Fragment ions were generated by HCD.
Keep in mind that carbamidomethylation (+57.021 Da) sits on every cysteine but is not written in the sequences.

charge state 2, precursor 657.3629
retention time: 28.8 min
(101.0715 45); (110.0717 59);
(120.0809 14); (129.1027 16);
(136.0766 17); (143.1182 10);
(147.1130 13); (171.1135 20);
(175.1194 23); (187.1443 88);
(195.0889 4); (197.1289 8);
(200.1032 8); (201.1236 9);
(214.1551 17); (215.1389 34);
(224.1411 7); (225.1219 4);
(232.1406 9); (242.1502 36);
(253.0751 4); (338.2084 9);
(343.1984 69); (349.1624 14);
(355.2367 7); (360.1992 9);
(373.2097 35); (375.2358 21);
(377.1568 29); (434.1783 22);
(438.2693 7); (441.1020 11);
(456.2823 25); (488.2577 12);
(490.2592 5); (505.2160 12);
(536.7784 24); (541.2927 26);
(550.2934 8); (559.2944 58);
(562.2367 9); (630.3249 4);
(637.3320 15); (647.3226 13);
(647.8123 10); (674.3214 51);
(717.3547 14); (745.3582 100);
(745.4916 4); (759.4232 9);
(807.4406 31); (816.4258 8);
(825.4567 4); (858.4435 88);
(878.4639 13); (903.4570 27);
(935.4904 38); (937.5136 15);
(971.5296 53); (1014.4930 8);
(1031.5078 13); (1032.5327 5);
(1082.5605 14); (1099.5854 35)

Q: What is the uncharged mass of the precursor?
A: Evaluating 2 × (m/z − 1.00728) gives 1312.711 Da.

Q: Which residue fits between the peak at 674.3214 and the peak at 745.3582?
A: The two peaks differ by 71.0368; this matches alanine (A), residue mass 71.0371.

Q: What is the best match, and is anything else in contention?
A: {"TIQLLADAQQGR": "confident, 99%"}

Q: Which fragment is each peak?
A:
- 101.0715: immonium Q
- 175.1194: y1
- 187.1443: a2
- 197.1289: b2-H2O
- 200.1032: AQ internal
- 214.1551: IQ-CO internal
- 215.1389: b2
- 232.1406: y2
- 242.1502: IQ internal
- 343.1984: b3
- 355.2367: IQL internal
- 360.1992: y3
- 438.2693: b4-H2O
- 456.2823: b4
- 488.2577: y4
- 541.2927: y10-H2O++
- 550.2934: y10++
- 559.2944: y5
- 674.3214: y6
- 745.3582: y7
- 858.4435: y8
- 971.5296: y9
- 1082.5605: y10-NH3
- 1099.5854: y10